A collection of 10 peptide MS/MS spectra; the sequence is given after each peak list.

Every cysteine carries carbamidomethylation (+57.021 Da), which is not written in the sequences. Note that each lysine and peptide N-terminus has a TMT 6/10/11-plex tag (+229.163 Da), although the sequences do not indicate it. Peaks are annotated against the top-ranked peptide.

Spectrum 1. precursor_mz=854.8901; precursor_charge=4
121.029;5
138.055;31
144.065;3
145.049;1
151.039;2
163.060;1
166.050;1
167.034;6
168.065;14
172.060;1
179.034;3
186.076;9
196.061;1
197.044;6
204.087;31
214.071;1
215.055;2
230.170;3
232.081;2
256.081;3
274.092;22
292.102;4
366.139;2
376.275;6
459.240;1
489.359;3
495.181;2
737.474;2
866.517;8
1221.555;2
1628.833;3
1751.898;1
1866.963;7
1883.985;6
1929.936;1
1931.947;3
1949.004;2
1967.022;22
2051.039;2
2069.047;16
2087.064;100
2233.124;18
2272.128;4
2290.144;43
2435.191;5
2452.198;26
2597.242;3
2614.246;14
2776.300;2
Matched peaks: 376.275 (y1 +K), 489.359 (y2 +L), 737.474 (y4 +TF), 866.517 (y5 +E), 459.240 (b2 +ND), 138.055 (HexNAc fragment oxonium), 144.065 (HexNAc fragment oxonium), 168.065 (HexNAc-2H2O oxonium), 186.076 (HexNAc-H2O oxonium), 204.087 (HexNAc oxonium), 274.092 (NeuAc-H2O oxonium), 292.102 (NeuAc oxonium), 366.139 (HexHexNAc oxonium), 1883.985 (Y0), 2087.064 (Y1), 2233.124 (Y1+Fuc), 2290.144 (Y2), 2452.198 (Y3), 2614.246 (Y4), 2776.300 (Y5), 230.170 (cleaved tag)
Top hit: NDRN[Glycan:HexNAc3Hex3Fuc1NeuAc1]SSDETFLK
Confidence: 0.90
Chemical formula: C133[13C]8H228N24[15N]2O70
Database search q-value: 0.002
Organism: Homo sapiens

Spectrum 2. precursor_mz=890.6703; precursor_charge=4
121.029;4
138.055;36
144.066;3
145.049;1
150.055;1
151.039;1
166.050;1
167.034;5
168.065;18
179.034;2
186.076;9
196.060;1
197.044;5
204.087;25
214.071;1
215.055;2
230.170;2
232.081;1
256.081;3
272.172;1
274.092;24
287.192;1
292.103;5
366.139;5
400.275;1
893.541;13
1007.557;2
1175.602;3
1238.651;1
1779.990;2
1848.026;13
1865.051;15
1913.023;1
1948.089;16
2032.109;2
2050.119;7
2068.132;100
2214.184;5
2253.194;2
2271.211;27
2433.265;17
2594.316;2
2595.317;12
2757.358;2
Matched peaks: 272.172 (y2 +PR), 893.541 (y5 +TYK), 1238.651 (y8 +TED), 287.192 (b1 +G), 400.275 (b2 +L), 138.055 (HexNAc fragment oxonium), 144.066 (HexNAc fragment oxonium), 168.065 (HexNAc-2H2O oxonium), 186.076 (HexNAc-H2O oxonium), 204.087 (HexNAc oxonium), 274.092 (NeuAc-H2O oxonium), 292.103 (NeuAc oxonium), 366.139 (HexHexNAc oxonium), 1865.051 (Y0), 2068.132 (Y1), 2214.184 (Y1+Fuc), 2271.211 (Y2), 2433.265 (Y3), 2595.317 (Y4), 2757.358 (Y5), 230.170 (cleaved tag)
Top hit: GLN[Glycan:HexNAc3Hex4Fuc1NeuAc1]LTEDTYKPR
Confidence: 0.90
Chemical formula: C142[13C]8H245N23[15N]2O72
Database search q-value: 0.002
Organism: Homo sapiens

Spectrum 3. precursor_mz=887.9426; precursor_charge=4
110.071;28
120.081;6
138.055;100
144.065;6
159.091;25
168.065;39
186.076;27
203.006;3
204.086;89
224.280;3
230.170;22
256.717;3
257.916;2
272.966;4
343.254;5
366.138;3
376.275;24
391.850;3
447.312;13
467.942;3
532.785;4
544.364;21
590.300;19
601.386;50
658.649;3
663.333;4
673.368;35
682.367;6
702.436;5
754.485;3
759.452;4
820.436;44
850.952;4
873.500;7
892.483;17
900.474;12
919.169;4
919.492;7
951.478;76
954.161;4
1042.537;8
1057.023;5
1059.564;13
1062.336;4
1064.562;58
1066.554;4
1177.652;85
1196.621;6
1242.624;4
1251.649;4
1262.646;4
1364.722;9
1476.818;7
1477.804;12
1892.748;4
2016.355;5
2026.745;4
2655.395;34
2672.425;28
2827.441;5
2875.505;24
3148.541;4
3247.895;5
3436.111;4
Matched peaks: 376.275 (y1 +K), 447.312 (y2 +A), 544.364 (y3 +P), 601.386 (y4 +G), 702.436 (y5 +T), 759.452 (y6 +G), 873.500 (y7 +N), 1059.564 (y9 +GE), 1196.621 (y10 +H), 343.254 (b1 +L), 673.368 (b4 +SQD), 820.436 (b5 +F), 951.478 (b6 +M), 1064.562 (b7 +I), 1177.652 (b8 +L), 1476.818 (b10 +WL), 900.474 (b13++ +HGE), 1042.537 (y9-NH3), 590.300 (y10-NH3++), 138.055 (HexNAc fragment oxonium), 144.065 (HexNAc fragment oxonium), 168.065 (HexNAc-2H2O oxonium), 186.076 (HexNAc-H2O oxonium), 204.086 (HexNAc oxonium), 366.138 (HexHexNAc oxonium), 2672.425 (Y0), 2875.505 (Y1), 110.071 (H immonium), 120.081 (F immonium), 159.091 (W immonium), 230.170 (cleaved tag)
Top hit: LSQDFMILWLHGENGTGPAK plus an N-glycan near 876 Da; its composition is open
Confidence: 0.90

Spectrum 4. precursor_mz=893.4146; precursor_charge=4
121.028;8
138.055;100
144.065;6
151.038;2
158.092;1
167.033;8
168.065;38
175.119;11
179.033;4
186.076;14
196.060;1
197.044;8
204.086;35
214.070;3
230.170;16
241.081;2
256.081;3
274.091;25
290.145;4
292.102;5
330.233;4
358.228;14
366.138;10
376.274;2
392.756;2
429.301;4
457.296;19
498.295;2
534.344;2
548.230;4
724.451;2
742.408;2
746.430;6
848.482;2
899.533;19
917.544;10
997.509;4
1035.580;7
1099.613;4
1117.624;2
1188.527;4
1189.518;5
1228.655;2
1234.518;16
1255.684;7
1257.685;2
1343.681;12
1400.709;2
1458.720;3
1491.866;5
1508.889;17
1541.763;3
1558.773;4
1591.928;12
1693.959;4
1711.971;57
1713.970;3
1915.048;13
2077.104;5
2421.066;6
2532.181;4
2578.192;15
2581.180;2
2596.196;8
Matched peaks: 376.274 (y1 +K), 534.344 (y3 +GT), 358.228 (b1 +Q), 457.296 (b2 +V), 724.451 (b5 +PGL), 1035.580 (y8-NH3), 330.233 (a1), 429.301 (a2), 138.055 (HexNAc fragment oxonium), 144.065 (HexNAc fragment oxonium), 168.065 (HexNAc-2H2O oxonium), 186.076 (HexNAc-H2O oxonium), 204.086 (HexNAc oxonium), 366.138 (HexHexNAc oxonium), 1508.889 (Y0), 1711.971 (Y1), 1915.048 (Y2), 2077.104 (Y3), 230.170 (cleaved tag)
Top hit: QVPGLHNGTK carrying about 2061 Da of N-glycan of unsettled composition, taking the precursor as the M+1 isotope peak
Confidence: 0.90

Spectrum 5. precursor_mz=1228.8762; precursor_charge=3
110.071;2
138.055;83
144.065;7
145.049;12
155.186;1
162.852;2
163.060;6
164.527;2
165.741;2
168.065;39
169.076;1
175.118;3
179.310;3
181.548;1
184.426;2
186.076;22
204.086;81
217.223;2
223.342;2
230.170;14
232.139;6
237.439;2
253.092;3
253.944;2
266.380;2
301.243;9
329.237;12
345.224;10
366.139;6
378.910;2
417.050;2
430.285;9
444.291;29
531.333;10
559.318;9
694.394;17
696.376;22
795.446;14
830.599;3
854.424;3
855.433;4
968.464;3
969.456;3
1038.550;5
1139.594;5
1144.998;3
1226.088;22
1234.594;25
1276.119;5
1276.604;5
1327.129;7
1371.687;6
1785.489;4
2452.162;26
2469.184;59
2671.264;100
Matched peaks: 175.118 (y1 +R), 232.139 (y2 +G), 345.224 (y3 +L), 444.291 (y4 +V), 559.318 (y5 +D), 696.376 (y6 +H), 795.446 (y7 +V), 1038.550 (y9 +GW), 1139.594 (y10 +T), 1371.687 (y12 +TM), 329.237 (b1 +V), 430.285 (b2 +T), 531.333 (b3 +T), 694.394 (b4 +Y), 854.424 (b5 +C), 968.464 (b6 +N), 301.243 (a1), 138.055 (HexNAc fragment oxonium), 144.065 (HexNAc fragment oxonium), 168.065 (HexNAc-2H2O oxonium), 186.076 (HexNAc-H2O oxonium), 204.086 (HexNAc oxonium), 366.139 (HexHexNAc oxonium), 1234.594 (Y0++), 2671.264 (Y1), 253.092 (int. HD), 110.071 (H immonium), 230.170 (cleaved tag)
Top hit: VTTYCN[Glycan:HexNAc2Hex5]ETMTGWVHDVLGR
Confidence: 0.90
Chemical formula: C150[13C]4H243N30[15N]O68S2
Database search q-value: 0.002
Organism: Homo sapiens

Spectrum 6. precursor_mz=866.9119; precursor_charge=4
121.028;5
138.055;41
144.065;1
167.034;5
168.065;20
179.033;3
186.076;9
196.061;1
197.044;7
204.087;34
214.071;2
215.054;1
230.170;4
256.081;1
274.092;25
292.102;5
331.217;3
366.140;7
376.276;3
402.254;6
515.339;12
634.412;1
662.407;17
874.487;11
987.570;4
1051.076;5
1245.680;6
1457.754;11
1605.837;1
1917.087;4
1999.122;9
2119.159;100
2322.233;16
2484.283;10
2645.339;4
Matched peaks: 331.217 (b1 +T), 402.254 (b2 +A), 515.339 (b3 +L), 662.407 (b4 +F), 874.487 (b6 +PD), 987.570 (b7 +L), 634.412 (a4), 138.055 (HexNAc fragment oxonium), 144.065 (HexNAc fragment oxonium), 168.065 (HexNAc-2H2O oxonium), 186.076 (HexNAc-H2O oxonium), 204.087 (HexNAc oxonium), 274.092 (NeuAc-H2O oxonium), 292.102 (NeuAc oxonium), 366.140 (HexHexNAc oxonium), 2119.159 (Y1), 2322.233 (Y2), 2484.283 (Y3), 230.170 (cleaved tag)
Top hit: TALFPDLLAQGN[Glycan:HexNAc3Hex4NeuAc1]ASLR
Confidence: 0.90
Chemical formula: C142[13C]4H239N26[15N]O68
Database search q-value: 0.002
Organism: Homo sapiens

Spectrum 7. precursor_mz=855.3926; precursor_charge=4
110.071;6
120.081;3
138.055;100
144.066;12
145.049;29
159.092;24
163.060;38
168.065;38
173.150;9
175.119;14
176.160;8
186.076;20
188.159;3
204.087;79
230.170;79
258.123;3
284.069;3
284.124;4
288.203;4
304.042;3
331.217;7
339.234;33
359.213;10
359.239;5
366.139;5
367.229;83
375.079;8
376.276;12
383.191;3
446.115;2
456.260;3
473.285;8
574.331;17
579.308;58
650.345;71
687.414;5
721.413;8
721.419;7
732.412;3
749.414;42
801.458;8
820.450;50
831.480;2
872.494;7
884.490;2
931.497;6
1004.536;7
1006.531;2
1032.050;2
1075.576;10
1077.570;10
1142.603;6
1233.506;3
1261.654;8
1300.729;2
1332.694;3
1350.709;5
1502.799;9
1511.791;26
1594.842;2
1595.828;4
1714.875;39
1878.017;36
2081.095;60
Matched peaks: 175.119 (y1 +R), 288.203 (y2 +I), 359.239 (y3 +A), 473.285 (y4 +N), 574.331 (y5 +T), 687.414 (y6 +L), 801.458 (y7 +N), 872.494 (y8 +A), 1511.791 (y14), 367.229 (b1 +H), 579.308 (b3 +PD), 650.345 (b4 +A), 749.414 (b5 +V), 820.450 (b6 +A), 1006.531 (b7 +W), 1077.570 (b8 +A), 456.260 (y4-NH3), 339.234 (a1), 721.419 (a5), 138.055 (HexNAc fragment oxonium), 144.066 (HexNAc fragment oxonium), 168.065 (HexNAc-2H2O oxonium), 186.076 (HexNAc-H2O oxonium), 204.087 (HexNAc oxonium), 366.139 (HexHexNAc oxonium), 1878.017 (Y0), 2081.095 (Y1), 258.123 (int. AW), 284.124 (int. PDA), 383.191 (int. PDAV), 110.071 (H immonium), 159.092 (W immonium), 230.170 (cleaved tag)
Top hit: HPDAVAWAN[Glycan:HexNAc2Hex7]LTNAIR
Confidence: 0.90
Chemical formula: C139[13C]4H229N26[15N]O68
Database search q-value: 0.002
Organism: Homo sapiens

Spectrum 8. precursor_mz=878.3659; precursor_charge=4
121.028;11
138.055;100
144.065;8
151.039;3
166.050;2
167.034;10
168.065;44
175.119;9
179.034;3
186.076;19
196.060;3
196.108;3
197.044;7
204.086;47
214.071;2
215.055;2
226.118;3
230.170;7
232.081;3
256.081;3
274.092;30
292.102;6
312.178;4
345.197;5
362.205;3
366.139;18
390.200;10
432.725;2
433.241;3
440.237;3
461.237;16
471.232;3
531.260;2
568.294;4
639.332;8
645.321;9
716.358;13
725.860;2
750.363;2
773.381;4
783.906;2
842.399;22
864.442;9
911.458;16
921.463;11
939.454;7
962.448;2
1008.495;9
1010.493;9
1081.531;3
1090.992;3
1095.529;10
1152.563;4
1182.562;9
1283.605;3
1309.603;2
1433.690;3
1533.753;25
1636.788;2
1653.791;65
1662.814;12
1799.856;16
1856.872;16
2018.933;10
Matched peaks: 175.119 (y1 +R), 345.197 (b1 +D), 531.260 (b3 +EG), 962.448 (b7), 138.055 (HexNAc fragment oxonium), 144.065 (HexNAc fragment oxonium), 168.065 (HexNAc-2H2O oxonium), 186.076 (HexNAc-H2O oxonium), 204.086 (HexNAc oxonium), 274.092 (NeuAc-H2O oxonium), 292.102 (NeuAc oxonium), 366.139 (HexHexNAc oxonium), 725.860 (Y0++), 1090.992 (Y4++), 1653.791 (Y1), 1799.856 (Y1+Fuc), 1856.872 (Y2), 2018.933 (Y3), 230.170 (cleaved tag)
Top hit: DEGLCSAN[Glycan:HexNAc4Hex5Fuc1NeuAc1]VTR
Confidence: 0.90
Chemical formula: C134[13C]4H229N22[15N]O79S
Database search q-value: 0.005
Organism: Homo sapiens

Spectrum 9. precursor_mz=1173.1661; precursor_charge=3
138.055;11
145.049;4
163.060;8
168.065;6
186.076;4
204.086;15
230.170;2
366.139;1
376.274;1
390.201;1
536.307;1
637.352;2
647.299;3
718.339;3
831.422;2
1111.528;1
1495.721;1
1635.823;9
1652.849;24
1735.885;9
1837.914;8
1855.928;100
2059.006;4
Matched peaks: 376.274 (y1 +K), 536.307 (y2 +C), 637.352 (y3 +T), 390.201 (b1 +C), 647.299 (b3 +QE), 718.339 (b4 +A), 831.422 (b5 +I), 138.055 (HexNAc fragment oxonium), 168.065 (HexNAc-2H2O oxonium), 186.076 (HexNAc-H2O oxonium), 204.086 (HexNAc oxonium), 366.139 (HexHexNAc oxonium), 1652.849 (Y0), 1855.928 (Y1), 2059.006 (Y2), 230.170 (cleaved tag)
Top hit: CQEAIN[Glycan:HexNAc2Hex9]ATCK
Confidence: 0.90
Chemical formula: C132[13C]8H235N19[15N]2O77S2
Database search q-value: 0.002
Organism: Homo sapiens

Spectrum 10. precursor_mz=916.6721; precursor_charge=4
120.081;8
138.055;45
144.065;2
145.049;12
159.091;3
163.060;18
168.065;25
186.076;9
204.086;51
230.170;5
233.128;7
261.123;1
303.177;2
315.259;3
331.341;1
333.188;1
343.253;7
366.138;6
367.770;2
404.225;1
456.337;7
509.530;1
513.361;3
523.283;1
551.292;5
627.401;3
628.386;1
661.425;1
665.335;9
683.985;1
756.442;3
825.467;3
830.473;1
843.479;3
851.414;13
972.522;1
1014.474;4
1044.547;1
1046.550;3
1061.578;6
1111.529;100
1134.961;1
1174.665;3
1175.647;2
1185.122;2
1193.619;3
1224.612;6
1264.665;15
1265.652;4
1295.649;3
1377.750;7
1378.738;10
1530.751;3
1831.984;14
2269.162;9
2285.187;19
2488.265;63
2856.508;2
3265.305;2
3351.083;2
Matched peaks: 333.188 (y3 +TGR), 404.225 (y4 +A), 551.292 (y5 +F), 665.335 (y6 +N), 851.414 (y7 +W), 1014.474 (y8 +Y), 1111.529 (y9 +P), 1224.612 (y10 +L), 1295.649 (y11 +A), 343.253 (b1 +L), 456.337 (b2 +I), 513.361 (b3 +G), 627.401 (b4 +N), 756.442 (b5 +E), 843.479 (b6 +S), 1061.578 (b8 +FA), 1174.665 (b9 +L), 825.467 (b6-H2O), 1044.547 (b8-NH3), 315.259 (a1), 138.055 (HexNAc fragment oxonium), 144.065 (HexNAc fragment oxonium), 168.065 (HexNAc-2H2O oxonium), 186.076 (HexNAc-H2O oxonium), 204.086 (HexNAc oxonium), 366.138 (HexHexNAc oxonium), 2285.187 (Y0), 2488.265 (Y1), 233.128 (int. PY-CO), 261.123 (int. PY), 120.081 (F immonium), 159.091 (W immonium), 230.170 (cleaved tag)
Top hit: LIGN[Glycan:HexNAc2Hex6]ESFALPYWNFATGR
Confidence: 0.90
Chemical formula: C157[13C]4H244N27[15N]O68
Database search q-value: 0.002
Organism: Homo sapiens

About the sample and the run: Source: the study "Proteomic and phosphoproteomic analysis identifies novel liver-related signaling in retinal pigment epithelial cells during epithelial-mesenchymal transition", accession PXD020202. The sample originates from Homo sapiens. Protease used: trypsin. The measurements were made on Q Exactive. Charge deconvolution was applied to those fragments whose charge was readable.